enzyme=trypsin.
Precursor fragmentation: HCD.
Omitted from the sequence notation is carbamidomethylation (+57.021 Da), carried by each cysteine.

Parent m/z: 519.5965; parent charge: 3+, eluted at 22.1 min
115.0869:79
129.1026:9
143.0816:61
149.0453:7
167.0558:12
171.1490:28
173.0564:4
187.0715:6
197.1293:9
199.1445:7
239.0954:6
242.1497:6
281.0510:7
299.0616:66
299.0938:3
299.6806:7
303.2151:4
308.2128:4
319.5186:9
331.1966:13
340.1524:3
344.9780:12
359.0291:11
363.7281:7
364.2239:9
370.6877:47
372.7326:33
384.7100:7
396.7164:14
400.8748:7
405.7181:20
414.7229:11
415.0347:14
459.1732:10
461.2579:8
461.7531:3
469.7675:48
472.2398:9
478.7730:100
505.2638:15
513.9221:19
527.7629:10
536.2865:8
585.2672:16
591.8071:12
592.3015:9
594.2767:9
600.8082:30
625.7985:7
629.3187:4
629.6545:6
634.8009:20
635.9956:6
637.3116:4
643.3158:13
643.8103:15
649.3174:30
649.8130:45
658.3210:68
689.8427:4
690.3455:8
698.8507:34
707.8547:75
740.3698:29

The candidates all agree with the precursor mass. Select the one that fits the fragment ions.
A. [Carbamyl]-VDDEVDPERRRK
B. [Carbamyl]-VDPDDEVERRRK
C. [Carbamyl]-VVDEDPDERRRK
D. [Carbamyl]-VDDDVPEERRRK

C ([Carbamyl]-VVDEDPDERRRK).

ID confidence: 99%
Assigned peaks: 115.0869 = a1 | 129.1026 = y1-H2O | 143.0816 = b1 | 242.1497 = b2 | 303.2151 = y2 | 308.2128 = y4(2+) | 363.7281 = y5-H2O(2+) | 364.2239 = y5-NH3(2+) | 372.7326 = y5(2+) | 400.8748 = y9(3+) | 459.1732 = VDED internal | 469.7675 = y7-H2O(2+) | 472.2398 = y11(3+) | 478.7730 = y7(2+) | 513.9221 = precursor-NH3(3+) | 536.2865 = y8(2+) | 591.8071 = y9-H2O(2+) | 600.8082 = y9(2+) | 649.3174 = y10-H2O(2+) | 649.8130 = y10-NH3(2+) | 658.3210 = y10(2+) | 698.8507 = y11-H2O(2+) | 707.8547 = y11(2+)